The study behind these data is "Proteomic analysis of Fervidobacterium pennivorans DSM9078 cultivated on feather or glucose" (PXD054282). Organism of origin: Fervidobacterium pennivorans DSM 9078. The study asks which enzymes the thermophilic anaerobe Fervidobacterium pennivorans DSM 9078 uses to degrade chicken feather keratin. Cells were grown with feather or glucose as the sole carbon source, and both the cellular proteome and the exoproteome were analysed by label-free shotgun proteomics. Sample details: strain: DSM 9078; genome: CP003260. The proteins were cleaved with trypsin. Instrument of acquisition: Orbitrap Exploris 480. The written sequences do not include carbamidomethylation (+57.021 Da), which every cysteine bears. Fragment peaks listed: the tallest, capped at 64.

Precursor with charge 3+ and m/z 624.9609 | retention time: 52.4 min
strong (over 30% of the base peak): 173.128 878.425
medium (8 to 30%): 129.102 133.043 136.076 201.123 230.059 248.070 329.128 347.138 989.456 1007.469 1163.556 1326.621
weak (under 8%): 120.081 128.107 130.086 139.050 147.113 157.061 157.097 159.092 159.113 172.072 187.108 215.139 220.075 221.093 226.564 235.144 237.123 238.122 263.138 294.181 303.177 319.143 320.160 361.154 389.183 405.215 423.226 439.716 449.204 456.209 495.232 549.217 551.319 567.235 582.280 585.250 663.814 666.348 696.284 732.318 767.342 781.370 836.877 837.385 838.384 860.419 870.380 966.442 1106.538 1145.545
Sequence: SICSVYGVEPDDKEFK
Confidence: 99%
PTMs: only the fixed ones
Formula: C82H125N19O29S
Bond coverage: 13 of 15
From protein: Asp23/Gls24 family envelope stress response protein (Ferpe_0333, H9UAD1)
Location: 18-33
Stretches of unproven order: S1-I2, S4-V5
Fragment matches: 147.113 is y1, 294.181 is y2, 423.226 is y3, 551.319 is y4, 666.348 is y5, 781.370 is y6, 878.425 is y7, 439.716 is y7++, 1007.469 is y8, 1106.538 is y9, 1163.556 is y10, 582.280 is y10++, 1326.621 is y11, 663.814 is y11++, 836.877 is y14++, 201.123 is b2, 361.154 is b3, 767.342 is b7, 129.102 is y1-H2O, 130.086 is y1-NH3, 405.215 is y3-H2O, 860.419 is y7-H2O, 989.456 is y8-H2O, 495.232 is y8-H2O++, 1145.545 is y10-H2O, 173.128 is a2, 157.097 is internal-GV, 159.113 is internal-SV-CO, 187.108 is internal-SV, 220.075 is internal-CS-CO, 221.093 is internal-YG, 230.059 is internal-CS-H2O, 235.144 is internal-VY-CO, 248.070 is internal-CS, 263.138 is internal-VY, 320.160 is internal-VYG, 329.128 is internal-CSV-H2O, 347.138 is internal-CSV, 449.204 is internal-YGVE, 456.209 is internal-PDDK, 585.250 is internal-PDDKE, 732.318 is internal-PDDKEF, 120.081 is F immonium, 133.043 is C(cam) immonium, 136.076 is Y immonium, 837.385 is y14++ isotope